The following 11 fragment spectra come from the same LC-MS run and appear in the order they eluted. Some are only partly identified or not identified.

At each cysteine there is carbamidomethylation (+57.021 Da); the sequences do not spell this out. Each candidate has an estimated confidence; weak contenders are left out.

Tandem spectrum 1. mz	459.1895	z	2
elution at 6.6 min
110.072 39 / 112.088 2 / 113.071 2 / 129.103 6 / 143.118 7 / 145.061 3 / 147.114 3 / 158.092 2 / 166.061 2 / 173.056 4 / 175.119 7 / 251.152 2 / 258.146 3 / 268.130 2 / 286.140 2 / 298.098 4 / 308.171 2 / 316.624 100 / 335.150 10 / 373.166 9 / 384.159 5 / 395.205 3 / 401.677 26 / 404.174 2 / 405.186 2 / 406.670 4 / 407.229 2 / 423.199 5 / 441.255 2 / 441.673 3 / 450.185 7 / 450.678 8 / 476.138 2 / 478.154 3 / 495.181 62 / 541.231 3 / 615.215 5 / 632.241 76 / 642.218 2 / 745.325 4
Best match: DGIHCCR
Conf.: 99%
Assigned peaks: H immonium (110.072), R-NH3 immonium (112.088), a2 (145.061), y1-NH3 (158.092), b2 (173.056), y1 (175.119), internal-IH (251.152), a3 (258.146), b3-H2O (268.130), b3 (286.140), internal-HC (298.098), internal-GIH (308.171), y4 2+ (316.624), y2 (335.150), y5 2+ (373.166), a4 (395.205), y6 2+ (401.677), b4-H2O (405.186), b4 (423.199), precursor-H2O 2+ (450.185), precursor-NH3 2+ (450.678), y3-NH3 (478.154), y3 (495.181), y4-NH3 (615.215), y4 (632.241), y5 (745.325)

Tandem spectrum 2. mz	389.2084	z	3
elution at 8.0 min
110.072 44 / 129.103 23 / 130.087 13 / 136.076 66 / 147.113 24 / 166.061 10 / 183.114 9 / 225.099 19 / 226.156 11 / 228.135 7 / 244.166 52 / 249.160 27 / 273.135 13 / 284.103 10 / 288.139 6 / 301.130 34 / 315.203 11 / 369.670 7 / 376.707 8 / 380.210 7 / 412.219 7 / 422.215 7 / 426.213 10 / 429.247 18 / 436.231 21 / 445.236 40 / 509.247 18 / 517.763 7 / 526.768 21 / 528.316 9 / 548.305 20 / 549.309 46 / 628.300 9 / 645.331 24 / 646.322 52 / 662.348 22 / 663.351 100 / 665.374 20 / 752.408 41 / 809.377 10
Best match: IYHSHVNAPK
Conf.: 99%
Assigned peaks: H immonium (110.072), y1-H2O (129.103), y1-NH3 (130.087), Y immonium (136.076), y1 (147.113), internal-HS (225.099), y2-H2O (226.156), y2 (244.166), a2 (249.160), internal-YH-CO (273.135), internal-YH (301.130), y3 (315.203), y7 2+ (376.707), y4-NH3 (412.219), internal-HVNA (422.215), b7 2+ (426.213), y4 (429.247), y8-H2O 2+ (436.231), y8 2+ (445.236), y9-H2O 2+ (517.763), y9 2+ (526.768), y5 (528.316), y6 (665.374), y7 (752.408)

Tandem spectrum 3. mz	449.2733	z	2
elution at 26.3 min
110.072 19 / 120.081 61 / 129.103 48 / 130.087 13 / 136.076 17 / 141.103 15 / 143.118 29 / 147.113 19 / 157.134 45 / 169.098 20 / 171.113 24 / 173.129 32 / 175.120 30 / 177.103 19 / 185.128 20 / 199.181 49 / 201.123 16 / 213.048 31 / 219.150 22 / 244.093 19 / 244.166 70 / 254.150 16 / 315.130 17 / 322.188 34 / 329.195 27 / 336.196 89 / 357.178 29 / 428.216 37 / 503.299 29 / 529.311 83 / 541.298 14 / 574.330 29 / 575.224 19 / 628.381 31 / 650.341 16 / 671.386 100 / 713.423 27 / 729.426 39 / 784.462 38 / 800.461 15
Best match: IADQIIPK
Conf.: 99%
Assigned peaks: y1-H2O (129.103), y1-NH3 (130.087), y1 (147.113), a2 (157.134), b2 (185.128), y2 (244.166), internal-ADQ (315.130), internal-DQI (357.178), b4 (428.216), b5 (541.298), y6 (713.423), y7 (784.462)

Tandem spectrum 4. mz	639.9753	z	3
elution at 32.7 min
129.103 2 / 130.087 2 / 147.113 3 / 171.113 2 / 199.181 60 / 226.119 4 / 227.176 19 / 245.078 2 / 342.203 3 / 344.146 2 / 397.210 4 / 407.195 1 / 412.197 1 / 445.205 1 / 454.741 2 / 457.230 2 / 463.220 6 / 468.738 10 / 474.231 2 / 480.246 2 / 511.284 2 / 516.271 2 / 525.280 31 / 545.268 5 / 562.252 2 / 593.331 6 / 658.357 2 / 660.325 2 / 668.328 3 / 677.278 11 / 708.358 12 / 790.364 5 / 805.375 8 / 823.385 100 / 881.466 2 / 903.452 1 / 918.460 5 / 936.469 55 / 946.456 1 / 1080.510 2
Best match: EDLPQPNDQPIINHCK
Conf.: 90%
Assigned peaks: y1-H2O (129.103), y1-NH3 (130.087), y1 (147.113), b2 (245.078), y11 2+ (668.328), y7 (881.466)

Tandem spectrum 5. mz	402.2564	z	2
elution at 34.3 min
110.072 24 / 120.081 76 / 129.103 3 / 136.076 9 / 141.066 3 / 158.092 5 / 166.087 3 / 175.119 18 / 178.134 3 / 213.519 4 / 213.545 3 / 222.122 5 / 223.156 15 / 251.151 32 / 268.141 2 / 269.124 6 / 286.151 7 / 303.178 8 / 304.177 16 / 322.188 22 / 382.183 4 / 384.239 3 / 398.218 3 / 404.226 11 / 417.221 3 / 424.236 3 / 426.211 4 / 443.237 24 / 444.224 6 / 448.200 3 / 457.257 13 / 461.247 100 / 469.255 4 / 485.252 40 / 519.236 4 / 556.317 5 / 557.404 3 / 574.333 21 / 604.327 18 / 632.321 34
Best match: VM(ox)LLLAK
Conf.: 60%
Lower-ranked matches: something unlisted (confidence 40%)
Assigned peaks: y1-H2O (129.103), y5 (557.404)
Probable second peptide in the scan: HLAYFIGTQR/3 at m/z 402.55, with y1 (175.119), b2 (251.151), y2 (303.178), b3 (322.188), y3 (404.226), y4 (461.247), b4 (485.252), y5 (574.333), b5 (632.321)

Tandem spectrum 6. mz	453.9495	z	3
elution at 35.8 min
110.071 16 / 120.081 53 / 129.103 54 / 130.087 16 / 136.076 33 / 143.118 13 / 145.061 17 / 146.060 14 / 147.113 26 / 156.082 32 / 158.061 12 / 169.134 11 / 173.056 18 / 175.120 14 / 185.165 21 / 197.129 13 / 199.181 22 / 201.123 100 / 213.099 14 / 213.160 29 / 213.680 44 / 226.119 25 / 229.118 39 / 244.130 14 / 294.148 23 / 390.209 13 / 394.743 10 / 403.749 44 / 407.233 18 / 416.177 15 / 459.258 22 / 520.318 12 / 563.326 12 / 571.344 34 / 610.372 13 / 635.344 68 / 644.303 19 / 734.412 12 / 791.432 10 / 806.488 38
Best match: DLVLIPVHTKPK
Conf.: 90%
Assigned peaks: H immonium (110.071), y1-H2O (129.103), y1-NH3 (130.087), y1 (147.113), a2 (201.123), b2 (229.118), y7-H2O 2+ (394.743), y7 2+ (403.749), y5 (610.372), y7 (806.488)

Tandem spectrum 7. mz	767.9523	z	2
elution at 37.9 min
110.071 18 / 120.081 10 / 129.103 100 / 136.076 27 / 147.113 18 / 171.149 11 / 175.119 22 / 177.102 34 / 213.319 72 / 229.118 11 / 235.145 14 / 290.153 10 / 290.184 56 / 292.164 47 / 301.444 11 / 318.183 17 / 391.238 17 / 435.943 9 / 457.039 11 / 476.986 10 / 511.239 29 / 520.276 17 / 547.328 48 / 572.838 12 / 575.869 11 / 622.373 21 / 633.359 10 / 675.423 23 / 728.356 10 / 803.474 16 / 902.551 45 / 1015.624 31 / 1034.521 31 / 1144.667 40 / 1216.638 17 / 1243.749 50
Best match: YKVEIVQKPFGVK
Conf.: 99%
Assigned peaks: F immonium (120.081), y1-H2O (129.103), Y immonium (136.076), y1 (147.113), internal-VE (229.118), b2 (292.164), b3 (391.238), b4 (520.276), y5 (547.328), y10 2+ (572.838), y11 2+ (622.373), b5 (633.359), y6 (675.423), y7 (803.474), y8 (902.551), y9 (1015.624), y10 (1144.667), y11 (1243.749)

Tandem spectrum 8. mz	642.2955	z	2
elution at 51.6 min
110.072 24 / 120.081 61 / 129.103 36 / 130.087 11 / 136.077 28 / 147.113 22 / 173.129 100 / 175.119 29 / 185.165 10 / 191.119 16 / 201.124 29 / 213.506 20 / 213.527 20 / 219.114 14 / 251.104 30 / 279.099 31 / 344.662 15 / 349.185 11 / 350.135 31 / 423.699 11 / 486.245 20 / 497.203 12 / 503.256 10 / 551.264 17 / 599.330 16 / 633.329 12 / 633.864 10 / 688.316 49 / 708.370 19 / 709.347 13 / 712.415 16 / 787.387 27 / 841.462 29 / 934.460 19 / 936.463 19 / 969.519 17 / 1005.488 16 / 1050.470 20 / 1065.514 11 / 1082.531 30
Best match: DYAFVHFNDR
Conf.: 99%
Assigned peaks: H immonium (110.072), F immonium (120.081), Y immonium (136.077), y1 (175.119), internal-AF-CO (191.119), internal-AF (219.114), a2 (251.104), b2 (279.099), y5 2+ (344.662), b3 (350.135), b4 (497.203), y8 2+ (503.256), y4 (551.264), y5 (688.316), y6 (787.387), y7 (934.460), y8 (1005.488)
Probable second peptide in the scan: DSLQELLHSSR/2 at m/z 642.83, with y3 (349.185), y4 (486.245), y5 (599.330), y6 (712.415), y8 (969.519)

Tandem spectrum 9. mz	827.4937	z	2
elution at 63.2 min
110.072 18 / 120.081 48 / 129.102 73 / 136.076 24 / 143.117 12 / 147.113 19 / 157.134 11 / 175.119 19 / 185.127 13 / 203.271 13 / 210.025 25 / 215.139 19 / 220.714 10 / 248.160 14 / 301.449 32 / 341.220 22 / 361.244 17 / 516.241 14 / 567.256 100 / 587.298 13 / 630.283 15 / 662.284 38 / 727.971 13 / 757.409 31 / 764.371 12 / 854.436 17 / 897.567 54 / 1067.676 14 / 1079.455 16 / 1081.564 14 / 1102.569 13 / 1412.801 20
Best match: KLTDEGIPQVIVLTK
Conf.: 90%
Assigned peaks: y1-H2O (129.102), y1 (147.113), y2 (248.160), internal-QVI (341.220), y3 (361.244), b5 (587.298), b7 (757.409), y8 (897.567), y10 (1067.676), y13 (1412.801)

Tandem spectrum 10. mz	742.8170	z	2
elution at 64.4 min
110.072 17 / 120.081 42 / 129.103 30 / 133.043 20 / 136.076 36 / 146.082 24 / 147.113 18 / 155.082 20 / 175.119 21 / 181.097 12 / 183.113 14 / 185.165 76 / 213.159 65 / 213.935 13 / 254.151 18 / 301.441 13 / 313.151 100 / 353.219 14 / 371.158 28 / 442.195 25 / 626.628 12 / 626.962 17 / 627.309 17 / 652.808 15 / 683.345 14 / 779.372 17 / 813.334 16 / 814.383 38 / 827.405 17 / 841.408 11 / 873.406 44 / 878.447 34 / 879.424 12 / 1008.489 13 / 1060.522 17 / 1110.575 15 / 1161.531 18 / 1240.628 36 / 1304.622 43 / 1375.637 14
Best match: YCGNYEAFFSAR
Conf.: 90%
Assigned peaks: F immonium (120.081), C(cam) immonium (133.043), Y immonium (136.076), y1 (175.119), y7 (827.405), y10 (1161.531)

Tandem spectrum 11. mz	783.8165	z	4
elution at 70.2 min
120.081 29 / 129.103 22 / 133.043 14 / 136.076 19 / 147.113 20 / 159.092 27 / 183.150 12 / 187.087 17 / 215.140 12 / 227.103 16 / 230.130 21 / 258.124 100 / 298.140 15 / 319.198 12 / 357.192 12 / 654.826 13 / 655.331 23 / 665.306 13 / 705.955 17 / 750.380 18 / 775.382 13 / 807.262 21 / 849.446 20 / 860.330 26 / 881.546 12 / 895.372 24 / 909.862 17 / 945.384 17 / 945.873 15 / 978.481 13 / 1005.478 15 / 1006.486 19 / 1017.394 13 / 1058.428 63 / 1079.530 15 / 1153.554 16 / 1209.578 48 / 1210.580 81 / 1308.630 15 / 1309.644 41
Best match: DGGWACCPLPEAVCCEDFIHCCPHGK
Conf.: 90%
Assigned peaks: F immonium (120.081), y1-H2O (129.103), C(cam) immonium (133.043), y1 (147.113), W immonium (159.092), internal-PEA (298.140), y17 3+ (705.955), b7 (807.262), y13 2+ (860.330), y7 (895.372), y14 2+ (909.862), y15 2+ (945.384), b9 (1017.394), y17 2+ (1058.428)

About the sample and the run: The sample analysed here came from Danio rerio. Label-free proteomics of the zebrafish gastrointestinal tract to identify proteins underlying sexual dimorphism in digestion, absorption and drug metabolism. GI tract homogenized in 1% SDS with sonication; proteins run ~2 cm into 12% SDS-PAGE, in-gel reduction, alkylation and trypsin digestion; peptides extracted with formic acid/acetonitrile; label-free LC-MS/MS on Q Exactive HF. The sample: material: gastrointestinal tract. Cleavage enzyme: trypsin. The mass spectrometer used was Q Exactive HF, with HCD as the fragmentation method.